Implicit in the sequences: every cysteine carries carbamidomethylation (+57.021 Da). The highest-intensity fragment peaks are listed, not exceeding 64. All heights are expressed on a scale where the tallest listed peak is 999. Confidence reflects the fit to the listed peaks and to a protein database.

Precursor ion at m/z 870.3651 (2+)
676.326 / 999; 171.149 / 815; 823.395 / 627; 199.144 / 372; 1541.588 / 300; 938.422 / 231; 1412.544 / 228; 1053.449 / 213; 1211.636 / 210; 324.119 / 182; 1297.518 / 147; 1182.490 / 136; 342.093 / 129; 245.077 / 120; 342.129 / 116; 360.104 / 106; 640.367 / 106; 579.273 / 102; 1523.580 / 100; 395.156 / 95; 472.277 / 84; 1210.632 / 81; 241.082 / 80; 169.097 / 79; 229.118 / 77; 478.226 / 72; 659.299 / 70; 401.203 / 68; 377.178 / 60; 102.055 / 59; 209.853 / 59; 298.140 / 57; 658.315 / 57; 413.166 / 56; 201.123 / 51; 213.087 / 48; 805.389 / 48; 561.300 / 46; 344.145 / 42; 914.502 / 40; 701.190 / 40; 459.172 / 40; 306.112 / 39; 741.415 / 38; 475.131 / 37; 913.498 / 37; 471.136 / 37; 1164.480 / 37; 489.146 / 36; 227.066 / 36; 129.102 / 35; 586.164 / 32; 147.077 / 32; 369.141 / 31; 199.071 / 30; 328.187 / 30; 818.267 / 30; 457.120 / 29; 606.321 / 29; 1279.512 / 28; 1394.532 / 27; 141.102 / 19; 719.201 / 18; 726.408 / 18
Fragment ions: 377.178 y3 +RSD; 478.226 y4 +T; 579.273 y5 +T; 676.326 y6 +P; 823.395 y7 +F; 938.422 y8 +D; 1053.449 y9 +D; 1182.490 y10 +E; 1297.518 y11 +D; 1412.544 y12 +D; 1541.588 y13 +E; 199.144 b2 +VV; 328.187 b3 +E; 658.315 y6-H2O; 659.299 y6-NH3; 805.389 y7-H2O; 1164.480 y10-H2O; 1279.512 y11-H2O; 1394.532 y12-H2O; 1523.580 y13-H2O; 171.149 a2; 201.123 internal VE-CO; 227.066 internal ED-H2O; 229.118 internal VE; 245.077 internal ED; 342.093 internal EDD-H2O; 344.145 internal VED; 360.104 internal EDD; 459.172 internal VEDD; 475.131 internal DDED; 489.146 internal EDDE; 102.055 immonium E
Match: VVEDDEDDFPTTRSD (0.99)
PTMs: none
Calculated mass: 1738.7170 Da
Precursor mass error: -0.8 ppm
Backbone bonds with an ion: 11 of 14
Protein: Ceramide transfer protein (CERT1, Q9Y5P4)
Precursor neutral mass: 1738.716 Da
Order not fixed by the main ion series: R13-D15

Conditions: The sample under study is from Homo sapiens. The sample: material: T lymphocyte nuclei; extract: TiO2 phosphopeptide enrichment; silac mix: resting vs IL-2 stimulated 5 min. The data were collected using HCD fragmentation.